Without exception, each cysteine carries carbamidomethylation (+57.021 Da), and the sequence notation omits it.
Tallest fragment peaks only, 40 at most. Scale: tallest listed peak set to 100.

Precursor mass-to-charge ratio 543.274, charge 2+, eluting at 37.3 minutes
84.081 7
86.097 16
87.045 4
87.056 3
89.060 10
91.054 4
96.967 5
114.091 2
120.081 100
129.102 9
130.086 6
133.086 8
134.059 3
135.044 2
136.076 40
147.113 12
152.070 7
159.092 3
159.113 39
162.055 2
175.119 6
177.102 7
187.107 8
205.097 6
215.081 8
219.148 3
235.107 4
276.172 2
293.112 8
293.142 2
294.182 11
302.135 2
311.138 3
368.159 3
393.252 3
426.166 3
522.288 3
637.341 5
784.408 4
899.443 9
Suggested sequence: SVDFYWLR
ID confidence: 95%
Mods: none; Intensity explained: 62%; Bonds covered: 4 of 7; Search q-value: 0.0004; From protein: Large ribosomal subunit protein mL65 (Mrps30, Q9D0G0); Residues: 199-206; Protein's organism: Mus musculus; Observed mass: 1084.533 Da
Peak annotations: {"86.097": "imm(L/I)", "120.081": "imm(F)", "136.076": "imm(Y)", "159.092": "imm(W)", "159.113": "a2", "175.119": "y1", "187.107": "b2", "302.135": "b3", "311.138": "internal FY", "426.166": "internal DFY", "637.341": "y4", "784.408": "y5", "899.443": "y6"}

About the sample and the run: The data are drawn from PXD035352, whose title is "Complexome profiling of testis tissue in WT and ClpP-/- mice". The sample analysed here came from Mus musculus. Sample details: run type: fraction series; material: testis mitochondria; genotype: ClpP knockout; extract: digitonin-solubilised mitochondrial complexes, blue native gel slice. Digestion of the proteins employed trypsin. Mass spectrometer Q Exactive, fragmentation HCD.